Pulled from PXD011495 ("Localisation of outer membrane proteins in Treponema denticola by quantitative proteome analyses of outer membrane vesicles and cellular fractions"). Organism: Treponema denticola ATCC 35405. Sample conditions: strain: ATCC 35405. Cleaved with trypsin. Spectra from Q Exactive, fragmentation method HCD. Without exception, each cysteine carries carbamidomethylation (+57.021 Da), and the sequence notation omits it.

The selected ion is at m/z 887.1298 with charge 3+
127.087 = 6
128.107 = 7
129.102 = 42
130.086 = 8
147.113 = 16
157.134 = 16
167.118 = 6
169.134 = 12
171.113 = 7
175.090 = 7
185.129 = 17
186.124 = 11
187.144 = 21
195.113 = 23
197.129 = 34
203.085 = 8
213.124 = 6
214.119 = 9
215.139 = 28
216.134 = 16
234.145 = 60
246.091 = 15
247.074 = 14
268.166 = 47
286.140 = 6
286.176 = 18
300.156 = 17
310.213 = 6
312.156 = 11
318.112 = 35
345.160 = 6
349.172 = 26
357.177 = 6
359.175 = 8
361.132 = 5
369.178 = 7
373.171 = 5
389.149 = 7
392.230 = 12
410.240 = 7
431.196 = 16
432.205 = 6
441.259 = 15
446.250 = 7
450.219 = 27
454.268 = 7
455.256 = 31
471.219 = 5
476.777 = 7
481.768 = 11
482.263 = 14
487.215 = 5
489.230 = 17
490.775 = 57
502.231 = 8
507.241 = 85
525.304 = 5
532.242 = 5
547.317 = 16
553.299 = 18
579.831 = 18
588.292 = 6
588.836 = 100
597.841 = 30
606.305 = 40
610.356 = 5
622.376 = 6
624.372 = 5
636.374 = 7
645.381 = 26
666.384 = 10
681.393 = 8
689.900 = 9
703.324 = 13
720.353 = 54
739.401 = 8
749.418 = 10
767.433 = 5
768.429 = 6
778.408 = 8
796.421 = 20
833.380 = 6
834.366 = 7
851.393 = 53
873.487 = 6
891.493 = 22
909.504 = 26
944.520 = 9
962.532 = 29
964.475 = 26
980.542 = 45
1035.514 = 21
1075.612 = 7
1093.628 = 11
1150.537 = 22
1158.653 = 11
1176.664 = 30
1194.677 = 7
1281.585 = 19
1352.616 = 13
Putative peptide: (+42.01)-LGSKPVDGLALTLAMDALMNVGTDSK (prob. 85%)
Mods: acetylation on the N-terminus | Elemental formula: C114H195N29O39S2 | Calculated monoisotopic mass: 2658.3608 Da | Precursor error: +2.5 ppm | Matched intensity: 89% | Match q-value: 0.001 | Neutral mass: 2658.368 Da
Peak assignments:
- y1+, 147.11
- y2+, 234.15
- y3+, 349.17
- y3++, 175.09
- y4+, 450.22
- y5+, 507.24
- y6+, 606.31
- y7+, 720.35
- y8+, 851.39
- y9+, 964.48
- y10+, 1035.51
- y11+, 1150.54
- y12+, 1281.59
- y13+, 1352.62
- b2+, 213.12
- b3+, 300.16
- b5+, 525.30
- b6+, 624.37
- b7+, 739.40
- b8+, 796.42
- b9+, 909.50
- b9++, 455.26
- b10+, 980.54
- b10++, 490.78
- b11+, 1093.63
- b11++, 547.32
- b12+, 1194.68
- b12++, 597.84
- b14++, 689.90
- y1-H2O+, 129.10
- y1-NH3+, 130.09
- y2-H2O+, 216.13
- y4-H2O+, 432.21
- y5-H2O+, 489.23
- y7-NH3+, 703.32
- y8-H2O+, 833.38
- y8-NH3+, 834.37
- b2-H2O+, 195.11
- b4-H2O+, 410.24
- b8-H2O+, 778.41
- b9-H2O+, 891.49
- b9-H2O++, 446.25
- b10-H2O+, 962.53
- b10-H2O++, 481.77
- b10-NH3++, 482.26
- b11-H2O+, 1075.61
- b12-H2O+, 1176.66
- b12-H2O++, 588.84
- b13-H2O++, 645.38
- b14-NH3++, 681.39
- a1+, 128.11
- a2+, 185.13
- a8+, 768.43
- internal PV-CO, 169.13
- internal GL, 171.11
- internal NV-CO, 186.12
- internal LT-CO, 187.14
- internal PV, 197.13
- internal AM, 203.09
- internal NV, 214.12
- internal LT, 215.14
- internal MN, 246.09
- internal MD, 247.07
- internal ALT-H2O, 268.17
- internal DGL, 286.14
- internal ALT, 286.18
- internal PVD, 312.16
- internal AMD, 318.11
- internal MNV, 345.16
- internal DGLA, 357.18
- internal LMN, 359.18
- internal PVDG, 369.18
- internal VGTD, 373.17
- internal AMDA, 389.15
- internal LAMD, 431.20
- internal PVDGLA, 553.30